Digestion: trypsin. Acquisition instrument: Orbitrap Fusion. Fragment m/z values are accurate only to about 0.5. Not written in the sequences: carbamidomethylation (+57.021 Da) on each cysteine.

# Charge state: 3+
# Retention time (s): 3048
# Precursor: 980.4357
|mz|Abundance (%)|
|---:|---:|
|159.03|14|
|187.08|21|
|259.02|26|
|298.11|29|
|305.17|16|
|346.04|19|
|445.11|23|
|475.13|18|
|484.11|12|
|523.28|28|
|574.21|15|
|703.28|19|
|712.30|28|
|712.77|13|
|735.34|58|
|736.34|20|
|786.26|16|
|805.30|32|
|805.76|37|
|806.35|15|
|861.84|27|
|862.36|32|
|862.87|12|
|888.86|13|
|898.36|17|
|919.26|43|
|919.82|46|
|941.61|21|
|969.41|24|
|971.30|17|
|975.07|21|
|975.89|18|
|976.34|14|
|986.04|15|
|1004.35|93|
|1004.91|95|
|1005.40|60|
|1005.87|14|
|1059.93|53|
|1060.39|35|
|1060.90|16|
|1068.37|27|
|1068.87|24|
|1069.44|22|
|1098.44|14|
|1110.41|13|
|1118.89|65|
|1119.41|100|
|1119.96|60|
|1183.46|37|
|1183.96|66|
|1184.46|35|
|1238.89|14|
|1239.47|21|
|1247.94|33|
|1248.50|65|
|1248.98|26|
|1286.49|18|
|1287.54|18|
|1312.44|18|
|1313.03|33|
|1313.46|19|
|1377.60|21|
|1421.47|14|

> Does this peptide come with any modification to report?
No, nothing to report.

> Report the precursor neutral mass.
The neutral mass is 2938.285 Da, from (m/z − 1.00728) × 3.

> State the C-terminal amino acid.
K, that is, lysine.

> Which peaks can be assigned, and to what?
159.03 a2, 187.08 b2, 298.11 b3-H2O, 305.17 y3, 445.11 b4, 523.28 y5, 574.21 b5, 703.28 b6, 712.30 y13++, 735.34 y7, 736.34 y7 13C, 786.26 b7-H2O, 805.76 y15++, 862.36 y16++, 898.36 y8, 919.82 y17++, 969.41 y9, 971.30 b9-H2O, 976.34 y18++, 986.04 b18++, 1004.91 y19++, 1068.37 y20++, 1098.44 y10, 1119.41 y21++, 1183.96 y22++, 1248.50 y23++, 1286.49 y12, 1313.03 y24++, 1377.60 y25++

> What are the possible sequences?
VSEEEETQGLDIGEHGMEAYPDFASAK
Probability: 99%
Other possibilities: none in contention

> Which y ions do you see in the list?
y3, y5, y7, y8, y9, y10, y12, y13, y15, y16, y17, y18, y19, y20, y21, y22, y23, y24 and y25.

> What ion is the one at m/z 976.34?
The identity of the m/z 976.34 peak is y18++: the last 18 residues (LDIGEHGMEAYPDFASAK), charge 2+.

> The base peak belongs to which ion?
Ion y21++ is the peak at m/z 1119.41: the last 21 residues (TQGLDIGEHGMEAYPDFASAK), charge 2+.

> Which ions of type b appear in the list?
b2, b4, b5, b6 and b18.